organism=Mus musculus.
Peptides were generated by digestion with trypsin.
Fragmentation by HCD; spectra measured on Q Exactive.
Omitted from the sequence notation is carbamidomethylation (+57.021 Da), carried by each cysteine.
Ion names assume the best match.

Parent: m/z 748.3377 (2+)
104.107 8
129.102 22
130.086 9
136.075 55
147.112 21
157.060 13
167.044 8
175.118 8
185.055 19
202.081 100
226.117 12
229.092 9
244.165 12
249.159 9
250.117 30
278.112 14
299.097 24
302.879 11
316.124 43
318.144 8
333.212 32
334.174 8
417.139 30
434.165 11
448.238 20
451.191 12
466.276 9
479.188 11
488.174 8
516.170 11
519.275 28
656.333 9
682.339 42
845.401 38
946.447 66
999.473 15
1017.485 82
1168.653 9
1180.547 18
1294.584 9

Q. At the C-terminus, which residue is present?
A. Residue: lysine (K).

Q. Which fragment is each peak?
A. y1-H2O 129.102, y1-NH3 130.086, Y immonium 136.075, y1 147.112, b2-NH3 185.055, b2 202.081, internal NN 229.092, internal NY-CO 250.117, internal NY 278.112, b3-NH3 299.097, b3 316.124, y3 333.212, y4 448.238, a4 451.191, b4 479.188, y5 519.275, y6 682.339, y7 845.401, y8 946.447, y9-H2O 999.473, y9 1017.485, y10 1180.547, y11 1294.584

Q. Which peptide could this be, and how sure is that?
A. SNNYATYYADSVK
Confidence in the match: 99%